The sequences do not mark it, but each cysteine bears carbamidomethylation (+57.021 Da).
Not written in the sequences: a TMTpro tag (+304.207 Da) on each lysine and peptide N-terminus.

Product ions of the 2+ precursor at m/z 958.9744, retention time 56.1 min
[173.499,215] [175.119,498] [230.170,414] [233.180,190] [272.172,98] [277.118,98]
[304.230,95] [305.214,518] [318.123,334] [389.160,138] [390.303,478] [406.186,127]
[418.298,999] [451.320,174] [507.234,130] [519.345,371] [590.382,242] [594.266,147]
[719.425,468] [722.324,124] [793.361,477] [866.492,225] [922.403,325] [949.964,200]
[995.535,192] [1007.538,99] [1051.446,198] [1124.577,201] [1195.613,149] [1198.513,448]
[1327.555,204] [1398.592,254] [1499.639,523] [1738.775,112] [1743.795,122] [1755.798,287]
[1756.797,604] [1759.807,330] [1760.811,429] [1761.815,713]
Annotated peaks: y1 (175.119); y3 (406.186); y4 (507.234); y5 (594.266); y6 (722.324); y7 (793.361); y8 (922.403); y9 (1051.446); y10 (1198.513); y11 (1327.555); y12 (1398.592); y13 (1499.639); b1 (418.298); b2 (519.345); b3 (590.382); b4 (719.425); b5 (866.492); b6 (995.535); b7 (1124.577); b8 (1195.613); y2-NH3 (318.123); y3-NH3 (389.160); a1 (390.303); parent-H2O^2 (949.964); int EF (277.118); whole tag (305.214)
Putative peptide: LTAEFEEAQSTACR - near certain
PTMs: only the fixed ones
Formula: C74[13C]7H130N20[15N]2O29S
Theoretical neutral mass: 1915.9270 Da
Mass error: +3.8 ppm
Bond coverage: 12 of 13
Protein: Ribosome-binding protein 1 (Rrbp1, F1M853)
Protein positions: 1354-1367
Measured neutral mass: 1915.934 Da

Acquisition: Sample species: Rattus norvegicus. The protease used was trypsin. Fragmentation: HCD; instrument: Orbitrap Fusion.